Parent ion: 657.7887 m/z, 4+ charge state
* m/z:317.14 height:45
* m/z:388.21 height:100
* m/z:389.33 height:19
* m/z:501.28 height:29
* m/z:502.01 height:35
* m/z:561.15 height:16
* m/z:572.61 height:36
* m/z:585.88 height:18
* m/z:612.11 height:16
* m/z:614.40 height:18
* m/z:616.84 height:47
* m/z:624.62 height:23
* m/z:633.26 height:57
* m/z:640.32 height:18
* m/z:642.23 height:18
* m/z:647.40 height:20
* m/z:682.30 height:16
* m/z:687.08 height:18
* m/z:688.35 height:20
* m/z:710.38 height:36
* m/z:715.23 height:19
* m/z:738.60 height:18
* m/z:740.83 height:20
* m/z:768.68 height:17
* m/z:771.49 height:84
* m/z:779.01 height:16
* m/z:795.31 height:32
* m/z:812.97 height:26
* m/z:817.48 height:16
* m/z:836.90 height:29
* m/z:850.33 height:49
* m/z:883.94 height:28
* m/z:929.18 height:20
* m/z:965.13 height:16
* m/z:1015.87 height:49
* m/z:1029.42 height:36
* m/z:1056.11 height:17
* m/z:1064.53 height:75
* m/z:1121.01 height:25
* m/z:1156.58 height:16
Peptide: LSAITMALQYGS(+79.97)ES(+79.97)EEDAALAAAR
Probability: 60%
Alternative assignments: LSAITMALQY(+79.97)GS(+79.97)ESEEDAALAAAR - 10%; LSAITMALQY(+79.97)GSES(+79.97)EEDAALAAAR - 10%
Measured neutral mass: 2627.126 Da
Peak assignments (first sequence):
- y3, 317.14
- y4, 388.21
- y5, 501.28
- y14(2+), 768.68
- y15(2+), 850.33
- b7, 688.35
- b19(2+), 1064.53
- b20(2+), 1121.01
- b21(2+), 1156.58
- b19-98(2+), 1015.87
- precursor-98(4+), 633.26
- y4 13C, 389.33

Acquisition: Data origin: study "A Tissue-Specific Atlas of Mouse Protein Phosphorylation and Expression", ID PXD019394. The biological source of the sample is Mus musculus. The sample: run type: fraction series; material: testis; extract: phosphopeptides, SCX-IMAC enrichment; fraction: 2. Peptides were generated by digestion with trypsin. Instrument = LTQ Orbitrap; fragmentation = CID. Fragment masses are of low resolution, good to about 0.5 m/z.